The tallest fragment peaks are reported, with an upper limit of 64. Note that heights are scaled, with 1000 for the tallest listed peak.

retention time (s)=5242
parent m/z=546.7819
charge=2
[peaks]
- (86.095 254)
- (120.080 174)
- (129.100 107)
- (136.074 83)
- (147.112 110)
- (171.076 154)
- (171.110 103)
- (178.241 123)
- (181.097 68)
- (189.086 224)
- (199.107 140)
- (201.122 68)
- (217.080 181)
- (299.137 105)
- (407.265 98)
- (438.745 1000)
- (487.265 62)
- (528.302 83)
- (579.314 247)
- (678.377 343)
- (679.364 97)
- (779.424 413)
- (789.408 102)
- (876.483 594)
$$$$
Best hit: TDPTVGDLFK
Chance of being right: 99%
Elemental formula: C49H77N11O17 | Theoretical neutral mass: 1091.5499 Da | Mass error: -0.6 ppm | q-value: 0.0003 | Residues whose order the peaks leave open: T1-D2, G6-D7, L8-F9
Peak identities: y8++ = 438.745, y8+ = 876.483, y7+ = 779.424, y6+ = 678.377, Imm-L/I = 86.095, y5+ = 579.314, a2+ = 189.086, b2+ = 217.080, Imm-F = 120.080, PT internal = 199.107, y1+ = 147.112, y3+ = 407.265, TV internal = 201.122, PT-H2O internal = 181.097

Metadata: Experimental condition: organism: Saccharomyces cerevisiae. Proteolytic enzyme: trypsin. Fragmentation = HCD.